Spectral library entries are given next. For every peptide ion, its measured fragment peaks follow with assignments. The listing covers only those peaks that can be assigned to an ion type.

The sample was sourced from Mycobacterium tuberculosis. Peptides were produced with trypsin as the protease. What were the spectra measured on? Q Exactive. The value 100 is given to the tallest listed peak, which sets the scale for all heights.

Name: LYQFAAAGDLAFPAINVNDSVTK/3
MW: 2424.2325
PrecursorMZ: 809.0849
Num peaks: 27
120.081 100 immonium F
129.102 13 y1-H2O
136.075 21 immonium Y
141.103 18 int. PA-CO
147.113 9 y1
169.096 43 int. PA
201.123 18 int. VT
228.136 14 int. IN
229.119 22 int. DL
248.161 13 y2
249.158 20 a2
277.152 11 b2
282.183 10 int. PAI
396.226 10 int. PAIN
405.216 12 b3
434.257 14 y4
623.325 13 b5
646.313 10 y6-NH3
663.329 25 y6
694.345 12 b6
762.396 25 y7
765.387 10 b7
876.451 34 y8
937.458 17 b9
989.511 17 y9
1060.555 18 y10
1304.685 12 y12
Confidence: high, 99%